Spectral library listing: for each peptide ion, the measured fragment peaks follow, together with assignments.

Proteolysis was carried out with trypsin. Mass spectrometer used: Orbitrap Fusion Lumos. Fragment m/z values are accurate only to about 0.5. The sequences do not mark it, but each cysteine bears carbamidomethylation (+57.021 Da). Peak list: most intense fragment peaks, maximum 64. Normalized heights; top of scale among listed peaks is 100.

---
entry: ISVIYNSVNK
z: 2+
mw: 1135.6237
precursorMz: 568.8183
m_z: [110.24, 120.22, 129.18, 130.24, 136.16, 147.19, 159.14, 173.17, 175.22, 183.24, 185.25, 186.21, 187.22, 193.18, 200.17, 201.21, 213.25, 217.28, 226.22, 233.29, 244.18, 245.25, 249.21, 261.22, 277.17, 278.22, 282.25, 283.24, 290.20, 300.22, 301.22, 316.19, 347.21, 360.28, 365.28, 385.35, 390.29, 391.22, 419.39, 446.33, 447.32, 476.36, 533.32, 544.35, 551.42, 559.57, 560.33, 561.36, 636.43, 648.31, 707.46, 724.43, 725.43, 747.40, 837.54, 838.49, 854.53, 860.54, 861.53, 936.60, 937.49, 951.57, 1023.56, 1024.66]
h: [8, 11, 30, 7, 55, 10, 12, 33, 22, 14, 36, 9, 11, 7, 11, 45, 16, 8, 8, 8, 11, 11, 97, 28, 72, 9, 57, 7, 20, 18, 8, 11, 10, 10, 7, 9, 15, 7, 7, 14, 20, 24, 29, 7, 7, 15, 13, 34, 20, 50, 18, 94, 8, 61, 69, 7, 8, 100, 8, 39, 12, 18, 74, 10]
ann: [null, null, "y1-H2O", null, "imm Y", "y1", null, "a2", null, "b2-H2O", null, null, null, null, null, "b2", null, null, null, null, "y2-NH3", null, null, "y2", null, null, "b3-H2O", null, null, "b3", null, null, null, "y3", null, "a4", null, null, "y7++", null, "y4", null, null, "y5-NH3", null, null, null, "y5", null, null, null, "y6", "y6 isotope", null, "y7", "y7 isotope", null, null, null, "y8", "y8 isotope", null, "y9", "y9 isotope"]
Reliability: 0.99

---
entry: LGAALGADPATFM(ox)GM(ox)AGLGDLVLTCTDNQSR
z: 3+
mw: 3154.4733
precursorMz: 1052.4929
m_z: [110.11, 129.15, 136.17, 147.11, 159.05, 169.15, 171.12, 175.20, 185.26, 187.12, 197.12, 201.17, 211.13, 213.12, 242.24, 244.15, 246.17, 262.21, 276.11, 284.17, 285.21, 313.20, 327.21, 339.21, 357.18, 382.17, 391.22, 398.27, 399.17, 416.28, 426.24, 428.21, 434.29, 462.21, 463.18, 464.30, 504.31, 553.26, 554.34, 589.31, 601.32, 603.26, 645.43, 669.36, 704.35, 705.26, 720.34, 721.45, 753.56, 817.38, 837.51, 880.33, 881.44, 916.41, 959.12, 981.37, 982.20, 985.80, 988.48, 1009.30, 1034.76, 1043.61, 1094.46, 1193.50]
h: [24, 35, 30, 24, 49, 27, 24, 53, 35, 26, 33, 25, 29, 27, 34, 24, 37, 60, 62, 23, 26, 53, 24, 23, 37, 25, 28, 35, 27, 27, 25, 24, 37, 47, 33, 27, 44, 24, 32, 38, 25, 23, 24, 58, 55, 28, 32, 23, 25, 40, 28, 67, 24, 34, 24, 100, 23, 25, 23, 28, 24, 35, 91, 35]
ann: [null, null, null, null, null, null, "b2", "y1", null, null, null, null, null, null, "b3", "y2-H2O", null, "y2", null, null, "a4", "b4", null, null, null, null, null, null, null, null, "b5", null, null, null, null, null, "y4", null, "b7", null, "y5-H2O", null, null, "b8", null, null, "y6", null, null, null, "b10", "y7", "y7 isotope", "b20-H2O++", null, "y8", null, null, null, null, null, null, "y9", "y10"]
Reliability: 0.99

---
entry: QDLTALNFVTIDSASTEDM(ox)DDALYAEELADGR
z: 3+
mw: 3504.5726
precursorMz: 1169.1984
m_z: [175.26, 187.17, 201.13, 215.16, 232.17, 244.20, 300.33, 312.25, 330.30, 347.20, 348.22, 357.22, 361.22, 378.14, 383.25, 401.26, 418.26, 423.24, 441.26, 444.18, 446.20, 458.19, 470.26, 490.28, 493.11, 494.25, 501.53, 511.39, 512.36, 514.33, 529.27, 531.31, 545.28, 557.22, 564.18, 575.57, 614.33, 624.41, 625.31, 642.36, 646.42, 660.37, 661.43, 738.37, 739.50, 756.41, 789.39, 790.40, 842.39, 860.38, 861.38, 885.41, 886.40, 887.49, 903.47, 985.53, 1002.51, 1023.43, 1024.47, 1085.64, 1103.70, 1136.54, 1137.50, 1207.64]
h: [13, 10, 10, 11, 81, 19, 9, 10, 30, 48, 9, 25, 9, 9, 14, 13, 50, 10, 9, 12, 10, 11, 9, 12, 15, 21, 11, 11, 18, 14, 15, 43, 9, 9, 9, 9, 10, 16, 10, 24, 9, 48, 16, 9, 12, 17, 55, 14, 8, 100, 24, 11, 20, 11, 11, 12, 15, 91, 40, 16, 9, 27, 14, 17]
ann: ["y1", null, null, "y2-NH3", "y2", "b2", null, null, null, "y3", null, "b3", null, null, null, null, "y4", null, "b4-NH3", null, null, "b4", null, null, null, null, null, null, null, "y5-NH3", "b5", "y5", null, null, null, null, "a6", "b6-H2O", null, "b6", null, "y6", "y6 isotope", "b7-H2O", null, "b7", "y7", "y7 isotope", "y8-H2O", "y8", "y8 isotope", null, null, null, "b8", "b9-NH3", "b9", "y9", "y9 isotope", "b10-H2O", "b10", "y10", "y10 isotope", "y11"]
Reliability: 0.99

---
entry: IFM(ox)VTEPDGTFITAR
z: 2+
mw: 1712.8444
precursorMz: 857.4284
m_z: [120.19, 129.13, 136.17, 147.17, 159.17, 169.09, 175.11, 185.18, 187.21, 197.16, 201.23, 213.30, 214.20, 215.24, 219.16, 230.16, 231.20, 233.28, 240.23, 243.25, 247.14, 261.22, 284.20, 295.22, 325.30, 326.21, 330.26, 344.28, 347.24, 348.14, 372.28, 384.26, 387.22, 394.26, 408.26, 409.36, 420.24, 439.35, 460.34, 473.31, 477.24, 491.26, 507.27, 516.34, 573.36, 590.37, 620.37, 702.33, 744.51, 749.53, 750.44, 765.51, 766.56, 786.44, 820.52, 839.53, 933.54, 977.56, 978.56, 1106.56, 1207.62, 1208.60, 1306.67, 1371.72]
h: [10, 45, 5, 4, 4, 12, 13, 6, 6, 5, 5, 5, 12, 7, 19, 10, 5, 12, 9, 4, 12, 16, 5, 15, 5, 11, 12, 9, 8, 7, 5, 5, 5, 6, 33, 5, 5, 8, 5, 6, 7, 5, 6, 5, 4, 5, 6, 5, 5, 6, 6, 40, 5, 15, 14, 5, 8, 100, 14, 17, 28, 6, 10, 11]
ann: ["imm F", null, null, null, null, null, "y1", null, null, null, null, null, null, null, null, null, null, "a2", null, "b2-H2O", null, "b2", null, null, null, null, "y3-NH3", null, "y3", null, null, null, null, null, "b3", "b3 isotope", null, null, "y4", null, null, null, "b4", null, null, null, null, null, null, null, null, "y7", "y7 isotope", null, null, null, null, "y9", "y9 isotope", "y10", "y11", "y11 isotope", "y12", null]
Reliability: 0.99